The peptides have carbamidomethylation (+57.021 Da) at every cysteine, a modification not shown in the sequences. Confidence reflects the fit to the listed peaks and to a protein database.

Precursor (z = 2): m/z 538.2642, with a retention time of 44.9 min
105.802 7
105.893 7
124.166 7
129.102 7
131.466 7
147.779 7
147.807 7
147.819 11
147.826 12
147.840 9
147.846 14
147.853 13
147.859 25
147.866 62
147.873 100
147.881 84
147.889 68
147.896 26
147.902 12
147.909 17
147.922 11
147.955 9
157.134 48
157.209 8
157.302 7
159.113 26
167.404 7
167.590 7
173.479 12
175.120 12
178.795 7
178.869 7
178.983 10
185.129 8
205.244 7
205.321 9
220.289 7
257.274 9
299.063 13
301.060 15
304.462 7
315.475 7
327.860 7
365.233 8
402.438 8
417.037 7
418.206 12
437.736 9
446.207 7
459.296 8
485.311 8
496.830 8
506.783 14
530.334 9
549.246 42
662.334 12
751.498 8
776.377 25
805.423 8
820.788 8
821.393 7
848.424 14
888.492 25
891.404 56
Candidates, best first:
#1 ALDNLMENR [99%]
Elemental formula: C43H74N14O16S
Calculated monoisotopic mass: 1074.5128 Da
Share of listed intensity explained: 21%
Backbone bonds with an ion: 6 of 8
Protein: ABC transporter, ATP-binding protein/permease protein (DVU_1671, Q72BG5)
Neutral mass: 1074.514 Da
Peaks accounted for:
105.802 7 n/a
105.893 7 n/a
124.166 7 n/a
129.102 7 n/a
131.466 7 n/a
147.779 7 n/a
147.807 7 n/a
147.819 11 n/a
147.826 12 n/a
147.840 9 n/a
147.846 14 n/a
147.853 13 n/a
147.859 25 n/a
147.866 62 n/a
147.873 100 n/a
147.881 84 n/a
147.889 68 n/a
147.896 26 n/a
147.902 12 n/a
147.909 17 n/a
147.922 11 n/a
147.955 9 n/a
157.134 48 a_2
157.209 8 n/a
157.302 7 n/a
159.113 26 n/a
167.404 7 n/a
167.590 7 n/a
173.479 12 n/a
175.120 12 y_1
178.795 7 n/a
178.869 7 n/a
178.983 10 n/a
185.129 8 b_2
205.244 7 n/a
205.321 9 n/a
220.289 7 n/a
257.274 9 n/a
299.063 13 n/a
301.060 15 n/a
304.462 7 n/a
315.475 7 n/a
327.860 7 n/a
365.233 8 n/a
402.438 8 n/a
417.037 7 n/a
418.206 12 y_3
437.736 9 n/a
446.207 7 y_7^2+
459.296 8 n/a
485.311 8 n/a
496.830 8 n/a
506.783 14 n/a
530.334 9 n/a
549.246 42 y_4
662.334 12 y_5
751.498 8 n/a
776.377 25 y_6
805.423 8 n/a
820.788 8 n/a
821.393 7 n/a
848.424 14 n/a
888.492 25 n/a
891.404 56 y_7

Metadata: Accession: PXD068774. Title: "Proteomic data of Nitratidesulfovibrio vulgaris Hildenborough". The material is from Nitratidesulfovibrio vulgaris str. Hildenborough. Digest: trypsin. The instrument was Orbitrap Fusion, and the fragmentation method was HCD.